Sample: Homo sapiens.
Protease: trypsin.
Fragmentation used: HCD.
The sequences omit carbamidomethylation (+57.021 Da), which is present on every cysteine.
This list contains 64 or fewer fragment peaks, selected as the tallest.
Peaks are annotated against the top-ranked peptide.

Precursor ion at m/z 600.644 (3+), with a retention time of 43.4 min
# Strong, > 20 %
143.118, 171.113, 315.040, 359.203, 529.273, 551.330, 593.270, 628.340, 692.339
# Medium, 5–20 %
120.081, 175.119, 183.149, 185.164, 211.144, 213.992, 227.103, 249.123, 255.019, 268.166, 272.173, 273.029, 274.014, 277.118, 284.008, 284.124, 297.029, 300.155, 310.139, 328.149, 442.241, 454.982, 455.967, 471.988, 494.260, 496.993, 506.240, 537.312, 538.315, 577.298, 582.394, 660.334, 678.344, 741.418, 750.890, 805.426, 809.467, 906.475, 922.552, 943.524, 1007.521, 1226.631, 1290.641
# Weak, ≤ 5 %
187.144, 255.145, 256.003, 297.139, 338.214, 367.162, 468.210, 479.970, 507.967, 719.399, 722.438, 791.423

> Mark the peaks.
  143.118 a2
  593.270 y5
  692.339 y6
  529.273 y5-64
  171.113 b2
  628.340 y6-64
  359.203 y3
  506.240 y4
  805.426 y7
  183.149 int. PL-28
  227.103 int. EP
  310.139 int. PET-18
  906.475 y8
  750.890 y14^2
  272.173 y2
  494.260 int. PLGPE
  284.124 int. GPE
  442.241 y4-64
  1007.521 y9
  268.166 int. PLG
  300.155 b3
  1226.631 y12-64
  211.144 int. PL
  943.524 y9-64
  175.119 y1
  1290.641 y12
  328.149 int. PET
  255.145 y2-17
  297.139 y5^2

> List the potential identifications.
GLEPLGPETTLVSM(+15.99)SPR
Assignment confidence: confident

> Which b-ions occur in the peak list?
b2 and b3.